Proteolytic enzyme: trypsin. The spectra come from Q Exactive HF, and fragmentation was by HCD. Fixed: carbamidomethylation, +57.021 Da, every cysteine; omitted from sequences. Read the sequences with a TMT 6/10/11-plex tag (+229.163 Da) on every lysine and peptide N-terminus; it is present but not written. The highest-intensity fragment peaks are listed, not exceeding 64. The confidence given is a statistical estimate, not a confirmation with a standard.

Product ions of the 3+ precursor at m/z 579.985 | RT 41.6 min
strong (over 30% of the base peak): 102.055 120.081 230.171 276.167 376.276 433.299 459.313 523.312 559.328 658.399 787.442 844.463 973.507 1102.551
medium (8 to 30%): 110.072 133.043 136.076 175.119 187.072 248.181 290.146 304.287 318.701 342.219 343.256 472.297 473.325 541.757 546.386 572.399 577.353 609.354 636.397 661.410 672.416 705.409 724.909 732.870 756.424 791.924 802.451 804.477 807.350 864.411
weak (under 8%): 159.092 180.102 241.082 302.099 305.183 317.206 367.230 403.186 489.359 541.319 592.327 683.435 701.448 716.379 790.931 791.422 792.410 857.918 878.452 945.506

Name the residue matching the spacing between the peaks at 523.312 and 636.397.
Peak-to-peak difference 113.085; matches leucine or isoleucine (L/I), residue mass 113.084.

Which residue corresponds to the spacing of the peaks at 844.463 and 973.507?
The match is glutamate (E): gap 129.044, residue mass 129.043.

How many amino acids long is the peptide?
11 residues in total.

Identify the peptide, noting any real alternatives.
  LESLDGEELM(+15.99)K [confident, 99%]

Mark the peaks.
102.055: immonium E
230.171: whole tag
302.099: internal-DGE
318.701: y(3)++
343.256: b(1)
376.276: y(1)
459.313: y(2)-CH4SO
472.297: b(2)
523.312: y(2)
541.319: b(3)-H2O
559.328: b(3)
572.399: y(3)-CH4SO
636.397: y(3)
672.416: b(4)
787.442: b(5)
844.463: b(6)
945.506: a(7)
973.507: b(7)
1102.551: b(8)

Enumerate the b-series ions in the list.
b1, b2, b3, b4, b5, b6, b7 and b8.

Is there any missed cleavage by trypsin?
There are none.

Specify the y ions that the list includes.
y1, y2 and y3.

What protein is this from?
RCG57700, isoform CRA_a (Armh3, A6JHK3), residues 63 to 73.